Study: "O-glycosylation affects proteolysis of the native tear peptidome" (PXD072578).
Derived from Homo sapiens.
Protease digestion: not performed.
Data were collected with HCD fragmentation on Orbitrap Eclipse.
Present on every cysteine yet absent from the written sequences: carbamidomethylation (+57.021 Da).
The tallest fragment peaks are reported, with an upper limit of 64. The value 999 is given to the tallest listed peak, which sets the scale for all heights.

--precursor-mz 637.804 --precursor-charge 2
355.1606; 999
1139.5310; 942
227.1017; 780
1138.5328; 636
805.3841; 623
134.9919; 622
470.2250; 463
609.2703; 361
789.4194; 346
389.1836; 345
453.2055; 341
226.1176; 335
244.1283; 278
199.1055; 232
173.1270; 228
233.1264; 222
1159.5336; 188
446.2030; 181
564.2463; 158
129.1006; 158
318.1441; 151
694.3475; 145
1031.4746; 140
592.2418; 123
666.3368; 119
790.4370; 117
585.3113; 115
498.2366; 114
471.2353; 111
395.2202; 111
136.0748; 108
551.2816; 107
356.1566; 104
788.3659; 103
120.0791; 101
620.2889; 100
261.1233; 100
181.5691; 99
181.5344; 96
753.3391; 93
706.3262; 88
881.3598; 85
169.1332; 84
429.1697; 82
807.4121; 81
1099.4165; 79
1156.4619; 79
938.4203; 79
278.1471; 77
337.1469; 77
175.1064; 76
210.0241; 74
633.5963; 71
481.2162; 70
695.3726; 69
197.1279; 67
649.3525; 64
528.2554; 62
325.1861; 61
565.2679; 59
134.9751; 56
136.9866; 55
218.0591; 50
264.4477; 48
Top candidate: YGPYQPVPEQP
Conf.: firm, 99%
PTMs: none | Elemental formula: C60H83N13O18 | Calculated monoisotopic mass: 1273.5979 Da | Matched intensity: 52% | Backbone bonds with an ion: 7 of 10 | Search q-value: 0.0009 | From protein: Statherin (STATH, P02808) | Species: Homo sapiens | Order not fixed by the main ion series: Y1-P3, P8-E9
Fragment assignments: 136.0748 [imm(Y)] | 169.1332 [internal PV-CO] | 197.1279 [internal PV] | 226.1176 [y2-H2O] | 227.1017 [y2-NH3] | 233.1264 [internal PY-CO] | 244.1283 [y2] | 261.1233 [internal PY] | 318.1441 [b3] | 325.1861 [internal QPV] | 355.1606 [y3-H2O] | 389.1836 [internal PYQ] | 446.2030 [internal GPYQ] | 453.2055 [y4-NH3] | 470.2250 [y4] | 481.2162 [b4] | 551.2816 [y5-H2O] | 592.2418 [b5-NH3] | 609.2703 [b5] | 666.3368 [y6] | 706.3262 [b6] | 788.3659 [b7-NH3] | 805.3841 [b7] | 1031.4746 [b9] | 1159.5336 [b10]